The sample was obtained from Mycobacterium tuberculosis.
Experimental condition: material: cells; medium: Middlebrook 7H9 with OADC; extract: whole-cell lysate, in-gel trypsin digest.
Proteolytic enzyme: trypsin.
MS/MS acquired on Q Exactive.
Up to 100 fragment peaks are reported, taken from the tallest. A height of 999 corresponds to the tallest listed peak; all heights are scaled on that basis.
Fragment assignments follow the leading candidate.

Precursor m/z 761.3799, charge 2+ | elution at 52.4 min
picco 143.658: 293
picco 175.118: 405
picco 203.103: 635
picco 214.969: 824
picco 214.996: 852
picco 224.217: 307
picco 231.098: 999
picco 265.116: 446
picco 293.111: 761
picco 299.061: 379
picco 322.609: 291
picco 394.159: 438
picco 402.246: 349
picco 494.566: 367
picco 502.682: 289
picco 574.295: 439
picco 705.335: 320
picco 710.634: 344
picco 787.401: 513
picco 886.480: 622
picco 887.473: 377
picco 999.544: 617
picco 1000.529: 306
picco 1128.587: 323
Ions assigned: 175.118 y1+, 402.246 y3+, 574.295 y5+, 787.401 y7+, 886.480 y8+, 999.544 y9+, 1128.587 y10+, 231.098 b2+, 394.159 b3+, 203.103 a2+, 265.116 int. EY-CO, 293.111 int. EY
Leading candidate: TEYEIVNVGDINR
Confidence in the match: confident, 99%
Calculated mass: 1520.7471 Da; Cleavages seen: 8 of 12; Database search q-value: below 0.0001; Source protein: Large ribosomal subunit protein uL15 (rplO, P9WHD7)